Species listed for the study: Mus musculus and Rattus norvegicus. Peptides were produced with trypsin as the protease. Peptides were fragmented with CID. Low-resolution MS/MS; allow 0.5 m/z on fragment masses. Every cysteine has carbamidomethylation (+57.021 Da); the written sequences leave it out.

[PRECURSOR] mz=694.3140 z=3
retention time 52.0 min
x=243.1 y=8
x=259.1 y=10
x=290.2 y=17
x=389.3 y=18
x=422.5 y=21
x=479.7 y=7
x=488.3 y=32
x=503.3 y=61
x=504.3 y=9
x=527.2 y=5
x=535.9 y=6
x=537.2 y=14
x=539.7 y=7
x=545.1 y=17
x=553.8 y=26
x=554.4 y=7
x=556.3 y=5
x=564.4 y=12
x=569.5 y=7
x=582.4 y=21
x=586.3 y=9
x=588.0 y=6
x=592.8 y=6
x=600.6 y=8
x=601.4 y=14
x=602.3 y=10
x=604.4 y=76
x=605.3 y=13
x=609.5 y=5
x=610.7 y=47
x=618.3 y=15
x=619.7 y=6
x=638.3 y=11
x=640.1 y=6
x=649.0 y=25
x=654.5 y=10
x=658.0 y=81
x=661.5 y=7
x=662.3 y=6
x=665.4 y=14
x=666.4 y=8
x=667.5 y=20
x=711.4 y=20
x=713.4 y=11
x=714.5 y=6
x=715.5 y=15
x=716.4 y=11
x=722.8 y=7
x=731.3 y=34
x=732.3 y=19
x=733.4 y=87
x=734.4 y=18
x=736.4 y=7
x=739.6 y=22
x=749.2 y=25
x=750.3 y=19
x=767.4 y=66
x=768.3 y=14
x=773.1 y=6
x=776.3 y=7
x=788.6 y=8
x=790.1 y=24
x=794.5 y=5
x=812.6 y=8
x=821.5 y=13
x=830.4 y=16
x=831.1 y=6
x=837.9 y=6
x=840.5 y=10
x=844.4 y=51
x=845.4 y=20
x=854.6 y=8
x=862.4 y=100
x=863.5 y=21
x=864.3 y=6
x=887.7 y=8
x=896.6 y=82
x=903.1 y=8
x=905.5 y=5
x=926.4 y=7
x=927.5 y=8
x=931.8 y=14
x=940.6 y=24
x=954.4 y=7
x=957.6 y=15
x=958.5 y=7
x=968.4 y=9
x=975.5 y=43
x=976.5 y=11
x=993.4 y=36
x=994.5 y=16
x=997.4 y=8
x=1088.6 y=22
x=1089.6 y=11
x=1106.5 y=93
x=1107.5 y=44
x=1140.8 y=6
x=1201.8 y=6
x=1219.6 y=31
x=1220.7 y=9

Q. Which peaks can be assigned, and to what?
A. 290.2: y(2)+ | 389.3: y(3)+ | 503.3: y(4)+ | 604.4: y(5)+ | 733.4: y(6)+ | 862.4: y(7)+ | 975.5: y(8)+ | 1088.6: y(9)+ | 609.5: y(10)++ | 658.0: y(11)++ | 773.1: y(13)++ | 830.4: y(14)++ | 940.6: y(16)++ | 259.1: b(3)+ | 537.2: b(5)+ | 638.3: b(6)+ | 767.4: b(7)+ | 993.4: b(9)+ | 1106.5: b(10)+ | 553.8: b(10)++ | 1219.6: b(11)+ | 610.7: b(11)++ | 739.6: b(13)++ | 790.1: b(14)++ | 896.6: b(16)++ | 586.3: y(5)-H2O+ | 844.4: y(7)-H2O+ | 649.0: y(11)-H2O++ | 821.5: y(14)-H2O++ | 837.9: b(15)-H2O++ | 488.3: b(9)-H2O++ or y(8)++ | 504.3: y(4)+ isotope | 605.3: y(5)+ isotope | 734.4: y(6)+ isotope | 768.3: b(7)+ isotope | 863.5: y(7)+ isotope | 976.5: y(8)+ isotope | 994.5: b(9)+ isotope | 1089.6: y(9)+ isotope | 1107.5: b(10)+ isotope | 1220.7: b(11)+ isotope

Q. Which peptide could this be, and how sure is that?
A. NSGYDTEPEIIEETNVDR
Certainty: firm

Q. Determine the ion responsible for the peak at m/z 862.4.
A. It is y(7)+ at m/z 862.4: the last 7 residues (EETNVDR), charge 1+.

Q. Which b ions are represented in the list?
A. b3, b5, b6, b7, b9, b10, b11, b13, b14 and b16.

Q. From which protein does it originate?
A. RIKEN cDNA D430041D05 gene (D430041D05Rik, A0A2R8VKG2, Mus musculus), residues 1752 to 1769; the same sequence is also encoded elsewhere (other genes: 3).

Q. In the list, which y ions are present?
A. y2, y3, y4, y5, y6, y7, y8, y9, y10, y11, y13, y14 and y16.